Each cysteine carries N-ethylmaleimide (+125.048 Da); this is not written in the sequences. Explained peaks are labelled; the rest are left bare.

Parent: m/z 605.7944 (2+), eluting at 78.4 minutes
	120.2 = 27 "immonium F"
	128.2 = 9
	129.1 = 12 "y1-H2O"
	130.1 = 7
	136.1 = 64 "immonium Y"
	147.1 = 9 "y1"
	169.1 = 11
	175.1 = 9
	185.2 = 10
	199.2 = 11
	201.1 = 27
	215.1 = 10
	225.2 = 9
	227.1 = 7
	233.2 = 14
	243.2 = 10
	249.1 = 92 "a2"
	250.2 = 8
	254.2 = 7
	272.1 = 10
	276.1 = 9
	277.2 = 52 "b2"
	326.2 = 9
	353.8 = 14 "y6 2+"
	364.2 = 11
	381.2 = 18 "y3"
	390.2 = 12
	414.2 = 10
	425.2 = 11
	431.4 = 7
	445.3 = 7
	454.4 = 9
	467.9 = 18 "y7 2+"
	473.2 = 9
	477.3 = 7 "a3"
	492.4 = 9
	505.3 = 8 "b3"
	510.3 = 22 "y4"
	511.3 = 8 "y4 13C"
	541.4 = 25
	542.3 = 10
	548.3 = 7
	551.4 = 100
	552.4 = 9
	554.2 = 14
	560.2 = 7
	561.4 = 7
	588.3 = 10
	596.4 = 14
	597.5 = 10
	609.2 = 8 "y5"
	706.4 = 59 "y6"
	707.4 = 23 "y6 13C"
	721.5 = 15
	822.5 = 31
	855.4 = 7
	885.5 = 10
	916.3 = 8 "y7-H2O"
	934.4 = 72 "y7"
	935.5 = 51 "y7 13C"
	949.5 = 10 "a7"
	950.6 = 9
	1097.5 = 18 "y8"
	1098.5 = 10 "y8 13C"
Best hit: LYCPVEFSK [0.99]
Bond coverage: 7 of 8; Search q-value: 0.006; Neutral mass: 1209.574 Da; Residues the ladder does not order: F7-S8

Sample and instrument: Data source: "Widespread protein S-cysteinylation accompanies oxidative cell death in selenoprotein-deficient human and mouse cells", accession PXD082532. Species in the dataset: Homo sapiens and Mus musculus. Sample conditions: extract: in-gel tryptic digest. The protease used was trypsin. The spectra come from Orbitrap Fusion Lumos, and fragmentation was by HCD. Fragment m/z values are accurate only to about 0.5.